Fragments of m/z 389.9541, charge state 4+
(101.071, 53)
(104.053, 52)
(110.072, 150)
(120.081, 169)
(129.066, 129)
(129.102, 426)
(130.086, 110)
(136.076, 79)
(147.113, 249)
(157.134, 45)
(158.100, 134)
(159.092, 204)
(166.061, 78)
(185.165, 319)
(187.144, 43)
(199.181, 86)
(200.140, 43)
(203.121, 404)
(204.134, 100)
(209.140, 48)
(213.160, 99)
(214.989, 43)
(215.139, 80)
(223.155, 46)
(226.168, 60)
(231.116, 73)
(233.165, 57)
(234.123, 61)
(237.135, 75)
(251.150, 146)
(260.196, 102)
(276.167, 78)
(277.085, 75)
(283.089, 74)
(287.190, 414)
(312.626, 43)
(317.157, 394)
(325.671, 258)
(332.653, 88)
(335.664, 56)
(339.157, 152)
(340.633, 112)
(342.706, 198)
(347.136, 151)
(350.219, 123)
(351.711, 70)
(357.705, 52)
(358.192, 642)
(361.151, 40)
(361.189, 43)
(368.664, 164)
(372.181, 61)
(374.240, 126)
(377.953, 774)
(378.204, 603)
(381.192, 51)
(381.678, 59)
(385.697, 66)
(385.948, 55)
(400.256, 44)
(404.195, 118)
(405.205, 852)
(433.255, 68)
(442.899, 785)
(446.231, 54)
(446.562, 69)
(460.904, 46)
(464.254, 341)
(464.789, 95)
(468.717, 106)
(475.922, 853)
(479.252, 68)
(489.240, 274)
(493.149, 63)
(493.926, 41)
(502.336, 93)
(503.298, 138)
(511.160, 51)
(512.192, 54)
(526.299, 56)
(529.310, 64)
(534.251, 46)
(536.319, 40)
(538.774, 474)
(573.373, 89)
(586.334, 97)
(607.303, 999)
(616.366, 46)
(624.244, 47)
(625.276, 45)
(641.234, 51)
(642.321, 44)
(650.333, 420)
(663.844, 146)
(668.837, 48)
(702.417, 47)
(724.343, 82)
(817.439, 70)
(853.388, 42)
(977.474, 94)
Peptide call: MVIHVC[+57.0215]DEAKNLK (prob. 0.99)
Elemental formula: C66H113N19O20S2
Theoretical neutral mass: 1555.7851 Da
Mass error: +1.4 ppm
Share of listed intensity explained: 51%
Neutral mass: 1555.787 Da
Stretches of unproven order: none
Labelled peaks: y1 at 147.113, y2 at 260.196, y3 at 374.240, y4 at 502.336, y5 at 573.373, y5++ at 287.190, y6 at 702.417, y6++ at 351.711, y7 at 817.439, y8 at 977.474, y8++ at 489.240, y9++ at 538.774, y10++ at 607.303, y10+++ at 405.205, y11++ at 663.844, y11+++ at 442.899, y12+++ at 475.922, b2 at 231.116, y1-H2O at 129.102, y1-NH3 at 130.086, y6-H2O++ at 342.706, a2 at 203.121, precursor-NH3++++ at 385.697, internal VI-CO at 185.165, internal AK at 200.140, internal HV-CO at 209.140, internal VI at 213.160, internal IH-CO at 223.155, internal HV at 237.135, internal IH at 251.150, internal VIH at 350.219, internal HVC[+57.0215]D at 512.192, Imm-M at 104.053, Imm-H at 110.072, precursor-NH3++++ isotope at 385.948

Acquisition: The sample: run type: standard. These are HCD spectra. Sample: chemically synthesised peptides.